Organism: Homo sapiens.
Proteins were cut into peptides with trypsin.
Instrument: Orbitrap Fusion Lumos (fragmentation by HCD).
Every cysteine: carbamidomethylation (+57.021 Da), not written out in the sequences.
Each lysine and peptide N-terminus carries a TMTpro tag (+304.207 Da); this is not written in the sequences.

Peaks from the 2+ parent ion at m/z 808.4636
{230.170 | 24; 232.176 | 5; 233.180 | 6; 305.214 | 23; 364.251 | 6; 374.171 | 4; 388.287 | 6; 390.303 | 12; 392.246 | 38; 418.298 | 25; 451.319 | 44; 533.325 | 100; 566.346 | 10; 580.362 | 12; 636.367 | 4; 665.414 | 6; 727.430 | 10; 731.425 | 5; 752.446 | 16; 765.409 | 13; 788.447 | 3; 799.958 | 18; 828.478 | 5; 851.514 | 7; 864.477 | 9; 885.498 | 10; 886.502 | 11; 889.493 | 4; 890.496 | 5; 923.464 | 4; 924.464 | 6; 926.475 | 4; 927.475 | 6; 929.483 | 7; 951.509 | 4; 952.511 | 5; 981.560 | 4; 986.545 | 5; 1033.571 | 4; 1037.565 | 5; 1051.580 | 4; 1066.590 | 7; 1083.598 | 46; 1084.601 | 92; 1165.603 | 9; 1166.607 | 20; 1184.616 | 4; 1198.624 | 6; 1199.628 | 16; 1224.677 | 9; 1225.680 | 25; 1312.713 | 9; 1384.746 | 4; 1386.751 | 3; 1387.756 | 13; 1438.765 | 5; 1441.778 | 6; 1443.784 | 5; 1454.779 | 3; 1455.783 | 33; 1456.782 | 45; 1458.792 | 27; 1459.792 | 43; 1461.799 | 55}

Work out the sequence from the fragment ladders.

The precursor appears at m/z 808.4636 with charge 2+; its neutral mass is 1614.913 Da.

y ions, from the C-terminus, starting at water plus a proton (19.018):
y1 451.319: +432.301 = K(+304.21)
y2 580.362: +129.043 = E
y3 727.430: +147.068 = F
y4 828.478: +101.048 = T
y5 885.498: +57.020 = G
y6 986.545: +101.047 = T
y7 1083.598: +97.053 = P
y8 1198.624: +115.026 = D
Going from the last y ion to the whole peptide (MH+): 417.30 = L/I with the terminal +304.21

Here is the b series, read from the N-terminus and starting from a proton (1.007):
b1 418.298: +417.291 = L/I with the terminal +304.21
b2 533.325: +115.027 = D
b4 731.425: +198.100 = a gap that could be P + T
b5 788.447: +57.022 = G
b6 889.493: +101.046 = T
b8 1165.603: +276.110 = a gap that could be E + F
Last b ion to whole peptide (MH+, less water): 432.31 = K(+304.21)

Matched peptide: LDPTGTFEK. Calculated mass: 1614.911 Da. Caveat: nothing in these steps tells L from I.

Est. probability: 99%
Ion assignments:
* 305.214 = tag ion
* 390.303 = a1
* 418.298 = b1
* 451.319 = y1
* 533.325 = b2
* 580.362 = y2
* 727.430 = y3
* 731.425 = b4
* 788.447 = b5
* 828.478 = y4
* 885.498 = y5
* 886.502 = y5 13C
* 889.493 = b6
* 986.545 = y6
* 1083.598 = y7
* 1165.603 = b8
* 1198.624 = y8